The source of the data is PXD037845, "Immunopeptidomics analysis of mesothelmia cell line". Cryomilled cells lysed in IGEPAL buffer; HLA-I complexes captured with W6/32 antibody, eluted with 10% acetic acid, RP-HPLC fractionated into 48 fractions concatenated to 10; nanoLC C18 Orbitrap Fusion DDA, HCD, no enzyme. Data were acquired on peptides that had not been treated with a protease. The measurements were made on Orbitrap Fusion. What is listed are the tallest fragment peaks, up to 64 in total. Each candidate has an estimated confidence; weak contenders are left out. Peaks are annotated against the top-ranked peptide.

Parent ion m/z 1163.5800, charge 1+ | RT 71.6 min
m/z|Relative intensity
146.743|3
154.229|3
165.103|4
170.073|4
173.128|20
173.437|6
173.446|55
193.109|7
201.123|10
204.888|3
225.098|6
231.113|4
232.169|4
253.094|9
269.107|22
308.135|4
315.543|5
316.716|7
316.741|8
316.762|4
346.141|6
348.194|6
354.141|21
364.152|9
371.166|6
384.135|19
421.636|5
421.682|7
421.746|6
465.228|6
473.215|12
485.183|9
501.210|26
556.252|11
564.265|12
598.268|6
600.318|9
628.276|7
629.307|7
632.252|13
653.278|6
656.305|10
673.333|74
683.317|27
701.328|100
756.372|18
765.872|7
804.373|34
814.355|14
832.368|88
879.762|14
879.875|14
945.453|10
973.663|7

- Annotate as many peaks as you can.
  600.318 (y5) | 201.123 (b2) | 348.194 (b3) | 564.265 (b5) | 701.328 (b6) | 832.368 (b7) | 945.453 (b8) | 683.317 (b6-H2O) | 814.355 (b7-H2O) | 173.128 (a2) | 673.333 (a6) | 804.373 (a7) | 346.141 (internal FTD-H2O) | 354.141 (internal TDH) | 364.152 (internal FTD) | 384.135 (internal DHM) | 485.183 (internal TDHM) | 501.210 (internal FTDH)

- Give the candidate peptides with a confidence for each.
  TVFTDHMLTV (confidence 99%)

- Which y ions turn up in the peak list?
  y5.

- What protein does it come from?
  Branched-chain-amino-acid aminotransferase, cytosolic (BCAT1, P54687), residues 51 to 60.